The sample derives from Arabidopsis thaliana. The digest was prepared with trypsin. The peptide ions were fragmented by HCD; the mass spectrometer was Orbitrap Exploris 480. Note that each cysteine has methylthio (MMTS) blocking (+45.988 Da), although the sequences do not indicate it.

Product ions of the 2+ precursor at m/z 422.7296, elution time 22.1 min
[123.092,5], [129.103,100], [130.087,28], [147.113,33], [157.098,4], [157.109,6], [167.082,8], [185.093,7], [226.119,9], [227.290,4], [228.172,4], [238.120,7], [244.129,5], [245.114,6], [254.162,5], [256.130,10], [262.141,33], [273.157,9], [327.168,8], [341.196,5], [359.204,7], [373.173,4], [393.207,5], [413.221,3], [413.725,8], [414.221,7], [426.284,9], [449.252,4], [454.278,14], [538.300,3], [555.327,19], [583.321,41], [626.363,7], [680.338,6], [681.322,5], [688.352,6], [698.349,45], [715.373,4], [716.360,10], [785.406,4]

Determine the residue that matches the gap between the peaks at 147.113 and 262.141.
Gap of 115.028 observed, consistent with residue mass 115.027 for aspartate (D).

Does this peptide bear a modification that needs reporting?
No modifications to list.

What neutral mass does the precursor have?
A neutral mass of 843.445 Da follows from (m/z − 1.00728) × 2.

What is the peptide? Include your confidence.
RPSLEDK
Confidence: almost certain

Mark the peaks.
y1-H2O = 129.10, y1-NH3 = 130.09, y1 = 147.11, internal PS-CO = 157.10, internal PS-H2O = 167.08, internal PS = 185.09, y2-H2O = 244.13, y2-NH3 = 245.11, b2 = 254.16, y2 = 262.14, b3 = 341.20, y3-H2O = 373.17, prec-H2O 2+ = 413.73, prec-NH3 2+ = 414.22, a4 = 426.28, b4 = 454.28, a5 = 555.33, b5 = 583.32, b6-H2O = 680.34, b6-NH3 = 681.32, y6 = 688.35, b6 = 698.35